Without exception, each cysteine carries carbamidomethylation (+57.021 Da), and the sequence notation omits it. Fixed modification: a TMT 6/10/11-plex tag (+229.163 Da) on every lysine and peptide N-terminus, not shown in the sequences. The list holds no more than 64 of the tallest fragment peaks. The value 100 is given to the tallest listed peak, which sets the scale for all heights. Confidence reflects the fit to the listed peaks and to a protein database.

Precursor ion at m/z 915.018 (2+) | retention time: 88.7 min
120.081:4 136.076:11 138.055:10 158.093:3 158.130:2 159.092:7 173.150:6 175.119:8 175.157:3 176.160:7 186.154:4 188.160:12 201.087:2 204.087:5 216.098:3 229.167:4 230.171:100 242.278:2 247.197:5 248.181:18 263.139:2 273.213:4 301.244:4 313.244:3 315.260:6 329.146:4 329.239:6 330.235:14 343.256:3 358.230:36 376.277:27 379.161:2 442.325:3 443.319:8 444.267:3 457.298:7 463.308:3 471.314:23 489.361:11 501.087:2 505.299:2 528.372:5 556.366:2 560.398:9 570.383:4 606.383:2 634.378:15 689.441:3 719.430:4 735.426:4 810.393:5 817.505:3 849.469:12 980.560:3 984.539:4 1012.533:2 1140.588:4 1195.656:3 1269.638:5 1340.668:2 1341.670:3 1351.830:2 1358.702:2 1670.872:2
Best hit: QLYTNYQEALK - 99%
Elemental formula: C78[13C]8H135N17[15N]2O24
Calculated monoisotopic mass: 1828.0136 Da
Bonds covered: 10 of 10
Protein: Ras association (RalGDS/AF-6) and pleckstrin homology domains 1 (Raph1, F2Z3U3)
Residues: 509-519
Protein's organism: Mus musculus
Precursor neutral mass: 1828.021 Da
Assignments: 136.08 is imm Y, 201.09 is internal EA, 216.10 is internal TN, 230.17 is intact tag, 329.15 is internal QEA, 330.24 is a1, 358.23 is b1, 376.28 is y1, 379.16 is internal YTN, 443.32 is a2, 471.31 is b2, 489.36 is y2, 560.40 is y3, 606.38 is a3, 634.38 is b3, 689.44 is y4, 735.43 is b4, 817.51 is y5, 849.47 is b5, 980.56 is y6, 984.54 is a6, 1012.53 is b6, 1140.59 is b7, 1195.66 is y8, 1269.64 is b8, 1340.67 is b9, 1341.67 is b9 M+1

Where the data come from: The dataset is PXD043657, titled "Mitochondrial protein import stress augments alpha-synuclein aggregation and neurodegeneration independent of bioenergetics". organism=Mus musculus. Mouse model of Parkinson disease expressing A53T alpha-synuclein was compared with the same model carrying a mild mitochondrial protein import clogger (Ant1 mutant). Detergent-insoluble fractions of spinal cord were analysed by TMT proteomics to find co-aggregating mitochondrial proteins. Experimental condition: material: spinal cord, Triton X-100 insoluble fraction; extract: 0.5% Triton X-100 insoluble fraction. Protein digestion was performed with trypsin. Instrument used: Orbitrap Fusion Lumos.